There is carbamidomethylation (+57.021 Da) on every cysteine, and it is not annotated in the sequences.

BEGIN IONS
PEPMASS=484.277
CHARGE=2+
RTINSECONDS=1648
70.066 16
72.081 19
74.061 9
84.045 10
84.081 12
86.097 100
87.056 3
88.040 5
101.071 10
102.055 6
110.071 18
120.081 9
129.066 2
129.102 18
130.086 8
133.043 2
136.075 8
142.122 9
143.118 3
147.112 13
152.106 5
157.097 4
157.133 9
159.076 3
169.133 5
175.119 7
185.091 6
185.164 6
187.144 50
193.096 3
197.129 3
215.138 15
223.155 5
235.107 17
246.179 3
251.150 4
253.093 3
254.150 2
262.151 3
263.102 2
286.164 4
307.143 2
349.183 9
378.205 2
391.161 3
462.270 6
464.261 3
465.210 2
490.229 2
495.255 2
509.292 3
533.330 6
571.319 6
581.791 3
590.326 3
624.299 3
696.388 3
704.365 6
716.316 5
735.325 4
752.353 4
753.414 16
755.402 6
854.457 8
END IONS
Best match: LTGYSTVVK, probability 0.99
Modified residues: none
Calculated monoisotopic mass: 966.5386 Da
Backbone bonds with an ion: 6 of 8
Protein match: protein-disulfide reductase (TGGT1_225060, S7UWF0)
Neutral mass: 966.539 Da
Order taken from the database: S5-V7
Fragment annotation:
mz,ion
72.081,V immonium
74.061,T immonium
84.081,K-NH3 immonium
86.097,L/I immonium
129.102,y1-H2O
130.086,y1-NH3
136.075,Y immonium
147.112,y1
159.076,internal TG
187.144,a2
197.129,b2-H2O
215.138,b2
246.179,y2
254.150,b3-H2O
533.330,y5
696.388,y6
704.365,b7-H2O
753.414,y7
854.457,y8

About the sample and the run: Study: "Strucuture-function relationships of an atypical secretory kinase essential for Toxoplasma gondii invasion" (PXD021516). The sample was taken from Toxoplasma gondii GT1. Digestion enzyme: trypsin. Mass spectrometer used: Q Exactive Plus.